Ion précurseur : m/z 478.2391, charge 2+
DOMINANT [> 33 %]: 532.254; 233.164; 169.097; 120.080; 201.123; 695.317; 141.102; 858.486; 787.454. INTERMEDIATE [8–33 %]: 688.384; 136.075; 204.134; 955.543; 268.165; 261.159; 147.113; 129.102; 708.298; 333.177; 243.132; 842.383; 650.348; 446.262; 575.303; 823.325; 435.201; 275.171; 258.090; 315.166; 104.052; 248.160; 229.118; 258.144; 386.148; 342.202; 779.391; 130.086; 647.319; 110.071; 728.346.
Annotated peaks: imm F at 120.080; y_1-H2O at 129.102; y_1-NH3 at 130.086; imm Y at 136.075; y_1 at 147.113; a_2 at 233.164; internal PC(cam) at 258.090; y_2-NH3 at 258.144; b_2 at 261.159; y_2 at 275.171; internal PC(cam)Q at 386.148; y_3 at 435.201; y_4 at 532.254; y_5 at 695.317; y_6 at 842.383
Sequence: LFYPC(cam)QK (0.99)
PTMs: carbamidomethylation on C5; Formula: C45H66N10O11S; Monoisotopic mass: 954.4633 Da; Precursor error: +0.3 ppm; Intensity explained: 46%; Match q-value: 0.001; Residues the ladder does not order: none

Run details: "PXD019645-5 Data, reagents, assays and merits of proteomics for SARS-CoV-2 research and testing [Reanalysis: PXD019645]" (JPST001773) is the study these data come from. The enzyme used for digestion was trypsin. Tandem mass spectra were obtained on Orbitrap Fusion Lumos.